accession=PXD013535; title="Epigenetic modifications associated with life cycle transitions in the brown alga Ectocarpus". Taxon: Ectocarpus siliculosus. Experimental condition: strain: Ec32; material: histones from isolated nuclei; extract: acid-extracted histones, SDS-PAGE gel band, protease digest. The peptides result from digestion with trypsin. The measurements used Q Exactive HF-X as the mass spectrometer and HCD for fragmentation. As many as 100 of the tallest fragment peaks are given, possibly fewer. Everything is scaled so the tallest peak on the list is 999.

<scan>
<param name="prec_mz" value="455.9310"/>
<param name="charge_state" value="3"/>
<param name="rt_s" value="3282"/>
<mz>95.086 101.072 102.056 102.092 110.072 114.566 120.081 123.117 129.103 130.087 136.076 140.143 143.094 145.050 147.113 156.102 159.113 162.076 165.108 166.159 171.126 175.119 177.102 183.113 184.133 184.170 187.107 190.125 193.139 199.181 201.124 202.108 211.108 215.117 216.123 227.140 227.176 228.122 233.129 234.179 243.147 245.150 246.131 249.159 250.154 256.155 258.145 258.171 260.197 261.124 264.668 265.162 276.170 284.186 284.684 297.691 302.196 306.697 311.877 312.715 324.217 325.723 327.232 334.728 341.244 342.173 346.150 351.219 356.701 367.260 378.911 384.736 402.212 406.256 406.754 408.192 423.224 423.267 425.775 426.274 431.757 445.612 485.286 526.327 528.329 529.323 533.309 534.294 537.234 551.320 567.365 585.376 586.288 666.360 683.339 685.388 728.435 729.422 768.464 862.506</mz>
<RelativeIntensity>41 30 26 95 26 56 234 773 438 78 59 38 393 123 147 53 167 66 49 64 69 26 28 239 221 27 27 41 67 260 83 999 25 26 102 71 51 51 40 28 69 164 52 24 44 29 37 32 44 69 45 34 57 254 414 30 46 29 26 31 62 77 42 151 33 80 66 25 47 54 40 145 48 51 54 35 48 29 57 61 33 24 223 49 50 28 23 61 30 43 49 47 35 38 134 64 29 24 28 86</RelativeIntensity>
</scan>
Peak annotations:
| m/z | ion |
|---|---|
| 147.113 | y1 +K |
| 260.197 | y2 +L |
| 551.320 | y4 +QY |
| 862.506 | y7 +PTL |
| 431.757 | y7(2+) |
| 129.103 | y1-H2O |
| 130.087 | y1-NH3 |
| 533.309 | y4-H2O |
| 534.294 | y4-NH3 |
| 211.108 | b2-H2O |
| 102.056 | a1 |
| 201.124 | a2 |
| 101.072 | immonium Q |
| 120.081 | immonium F |
| 136.076 | immonium Y |
Candidate: EVFKPTLQYLK
Chance of being right: 90%
PTMs: none
Chemical formula: C66H104N14O17
Calculated monoisotopic mass: 1364.7704 Da
Precursor error: +0.6 ppm
Explained intensity: 15%
Bond coverage: 4 of 10
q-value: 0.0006
From protein: Sugar phosphate transporter domain-containing protein (Esi_0154_0044, D7FL66)
Taxon: Ectocarpus siliculosus
Precursor neutral mass: 1364.771 Da